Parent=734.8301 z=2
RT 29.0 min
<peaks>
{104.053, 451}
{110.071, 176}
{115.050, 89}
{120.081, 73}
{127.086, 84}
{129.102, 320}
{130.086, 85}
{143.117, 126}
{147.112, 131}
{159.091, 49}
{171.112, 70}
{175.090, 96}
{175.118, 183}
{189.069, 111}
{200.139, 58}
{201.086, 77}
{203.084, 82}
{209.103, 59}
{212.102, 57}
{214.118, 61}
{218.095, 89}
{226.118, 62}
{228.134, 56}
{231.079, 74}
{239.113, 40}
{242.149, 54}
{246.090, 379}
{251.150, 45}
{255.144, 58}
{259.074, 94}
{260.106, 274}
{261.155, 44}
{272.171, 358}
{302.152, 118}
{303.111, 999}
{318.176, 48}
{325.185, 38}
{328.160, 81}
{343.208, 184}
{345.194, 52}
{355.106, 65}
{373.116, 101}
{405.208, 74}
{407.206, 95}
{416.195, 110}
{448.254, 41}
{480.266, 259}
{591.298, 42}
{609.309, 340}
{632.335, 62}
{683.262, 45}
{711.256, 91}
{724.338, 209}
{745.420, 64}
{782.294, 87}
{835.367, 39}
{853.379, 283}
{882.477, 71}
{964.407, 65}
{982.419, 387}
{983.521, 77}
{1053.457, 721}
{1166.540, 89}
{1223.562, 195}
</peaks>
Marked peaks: 175.118: y(1); 272.171: y(2); 343.208: y(3); 480.266: y(4); 609.309: y(5); 724.338: y(6); 853.379: y(7); 982.419: y(8); 1053.457: y(9); 1166.540: y(10); 1223.562: y(11); 115.050: b(1); 246.090: b(2); 303.111: b(3); 416.195: b(4); 255.144: y(2)-NH3; 591.298: y(5)-H2O; 835.367: y(7)-H2O; 964.407: y(8)-H2O; 218.095: a(2); 143.117: int(GL-CO); 171.112: int(GL); 189.069: int(MG); 201.086: int(AE); 209.103: int(HA); 242.149: int(GLA); 302.152: int(MGL); 104.053: M immonium; 110.071: H immonium
Peptide call: [Carbamyl]-AMGLAEEDEHAPR, 99%
Theoretical neutral mass: 1467.6412 Da; Explained intensity: 69%; Organism: Homo sapiens

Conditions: Taxon: Homo sapiens. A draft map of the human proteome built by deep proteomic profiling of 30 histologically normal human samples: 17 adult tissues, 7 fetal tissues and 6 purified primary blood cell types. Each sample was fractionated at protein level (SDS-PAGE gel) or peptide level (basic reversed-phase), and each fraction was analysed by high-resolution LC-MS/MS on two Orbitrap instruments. Digested with trypsin. Fragmentation was done with HCD.